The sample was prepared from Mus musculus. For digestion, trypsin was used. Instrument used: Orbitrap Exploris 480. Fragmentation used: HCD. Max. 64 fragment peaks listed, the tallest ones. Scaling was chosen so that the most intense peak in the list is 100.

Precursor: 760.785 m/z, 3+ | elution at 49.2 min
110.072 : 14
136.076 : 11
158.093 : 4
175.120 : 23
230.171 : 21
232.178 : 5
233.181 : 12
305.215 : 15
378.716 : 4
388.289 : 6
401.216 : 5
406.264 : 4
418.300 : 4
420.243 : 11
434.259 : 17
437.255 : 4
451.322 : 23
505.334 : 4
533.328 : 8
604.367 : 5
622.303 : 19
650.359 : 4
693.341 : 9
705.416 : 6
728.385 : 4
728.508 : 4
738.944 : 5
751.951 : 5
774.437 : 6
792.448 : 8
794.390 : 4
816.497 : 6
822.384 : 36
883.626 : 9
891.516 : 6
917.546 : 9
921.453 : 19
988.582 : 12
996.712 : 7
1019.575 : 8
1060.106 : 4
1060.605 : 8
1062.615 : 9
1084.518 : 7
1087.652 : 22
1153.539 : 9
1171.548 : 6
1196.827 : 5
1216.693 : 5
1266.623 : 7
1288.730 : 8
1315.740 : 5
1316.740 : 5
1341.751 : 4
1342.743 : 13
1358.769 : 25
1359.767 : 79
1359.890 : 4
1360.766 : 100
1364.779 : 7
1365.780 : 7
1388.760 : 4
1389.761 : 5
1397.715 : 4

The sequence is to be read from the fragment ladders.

Precursor m/z 760.785 at 3+ works out to 2279.333 Da neutral mass.

We read the y series from the C-terminus, starting from water plus a proton (19.018):
y1 451.322: +432.304 = K(+304.21)
y2 883.626: +432.304 = K(+304.21)
y3 996.712: +113.086 = L/I
y5 1196.827: +200.115 = tentatively L/I + S, or T + V, order unknown
y6 1359.890: +163.063 = Y
Taking the last y ion from MH+ leaves 920.45 = residues left unassigned

b series | from N-terminus | start H+ (1.007):
b1 420.243: +419.236 = D with the terminal +304.21
b3 622.303: +202.060 = tentatively A + M, or C + V, or D + S, order unknown
b4 693.341: +71.038 = A
b5 822.384: +129.043 = E
b6 921.453: +99.069 = V
b7 1084.518: +163.065 = Y
b8 1171.548: +87.030 = S
b10 1397.715: +226.167 = a gap consistent with L/I + L/I
(MH+ - H2O) less the final b ion: 864.61 = a gap consistent with K(+304.21) + K(+304.21)

b 1171.548 plus y 996.712 differs from the neutral mass plus two protons by 113.09 = L/I

Putting the steps together: [TMTpro]-D[202.060]AEVYSLLK[TMTpro]K[TMTpro]. This is not a full sequence. Leu and Ile weigh the same, so both are written L.

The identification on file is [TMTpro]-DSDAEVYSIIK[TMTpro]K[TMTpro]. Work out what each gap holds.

The gap of 202.060 is SD, calculated 202.059.
Calculated mass 2279.319 Da; observed 2279.333 Da.

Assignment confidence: near certain
Peak identities: 451.322 y1 | 883.626 y2 | 996.712 y3 | 1196.827 y5 | 1359.890 y6 | 420.243 b1 | 622.303 b3 | 693.341 b4 | 822.384 b5 | 921.453 b6 | 1084.518 b7 | 1171.548 b8 | 1397.715 b10 | 1153.539 b8-H2O | 1266.623 b9-H2O | 794.390 a5 | 136.076 Imm-Y | 305.215 tag ion
Looks chimeric with: [TMTpro]-EVATSVQLTLR/2 at m/z 760.96, with 175.120 y1 | 533.328 b2 | 604.367 b3 | 705.416 b4 | 792.448 b5 | 816.497 y7 | 891.516 b6 | 917.546 y8 | 988.582 y9 | 1019.575 b7 | 1087.652 y10